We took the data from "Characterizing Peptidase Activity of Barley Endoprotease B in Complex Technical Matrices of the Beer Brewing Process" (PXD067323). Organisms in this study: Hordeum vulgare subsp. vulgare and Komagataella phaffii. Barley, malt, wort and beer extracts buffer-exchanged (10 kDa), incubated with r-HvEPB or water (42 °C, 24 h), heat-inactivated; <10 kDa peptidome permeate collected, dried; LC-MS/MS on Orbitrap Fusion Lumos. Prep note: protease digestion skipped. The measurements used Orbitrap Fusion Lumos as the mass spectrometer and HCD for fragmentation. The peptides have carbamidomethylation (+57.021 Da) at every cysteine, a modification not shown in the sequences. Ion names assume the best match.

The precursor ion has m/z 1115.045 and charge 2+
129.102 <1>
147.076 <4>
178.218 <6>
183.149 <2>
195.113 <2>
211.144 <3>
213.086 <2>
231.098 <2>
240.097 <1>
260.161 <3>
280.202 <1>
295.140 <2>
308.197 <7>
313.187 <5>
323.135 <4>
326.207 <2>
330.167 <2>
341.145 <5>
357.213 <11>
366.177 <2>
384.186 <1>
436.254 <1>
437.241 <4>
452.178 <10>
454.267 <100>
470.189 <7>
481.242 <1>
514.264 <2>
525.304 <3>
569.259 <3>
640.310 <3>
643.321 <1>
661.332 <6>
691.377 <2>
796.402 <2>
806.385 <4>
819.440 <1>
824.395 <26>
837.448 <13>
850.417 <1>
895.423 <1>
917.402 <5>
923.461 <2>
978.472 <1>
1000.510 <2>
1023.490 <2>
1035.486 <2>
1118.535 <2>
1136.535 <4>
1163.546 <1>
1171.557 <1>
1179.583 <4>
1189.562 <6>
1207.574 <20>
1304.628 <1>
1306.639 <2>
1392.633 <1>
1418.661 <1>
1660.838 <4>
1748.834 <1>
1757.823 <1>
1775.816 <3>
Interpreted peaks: 147.076 y1, 260.161 y2, 357.213 y3, 454.267 y4, 525.304 y5, 837.448 y9, 1000.510 y10, 1660.838 y17, 240.097 b2, 341.145 b3, 470.189 b4, 569.259 b5, 1392.633 b13, 1775.816 b18, 436.254 y4-H2O, 437.241 y4-NH3, 819.440 y9-H2O, 323.135 b3-H2O, 452.178 b4-H2O, 1757.823 b18-H2O, 183.149 internal-PL-CO, 195.113 internal-PP, 211.144 internal-PL, 213.086 internal-TE-H2O, 231.098 internal-TE, 308.197 internal-PPL, 313.187 internal-PSK, 330.167 internal-TEV, 384.186 internal-PGGTA, 481.242 internal-PGGTAP, 514.264 internal-PSKGGS
Proposed sequence: (-17.03)-QQTEVPSKGGSFYPGGTAPPLQ (confidence 99%)
Modifications: cyclisation to pyroglutamate on the N-terminus | Theoretical neutral mass: 2228.0750 Da | Matched intensity: 65% | Bond coverage: 11 of 21 | Observed mass: 2228.075 Da | Residues whose order the peaks leave open: Q1-Q2, P6-F12, P14-T17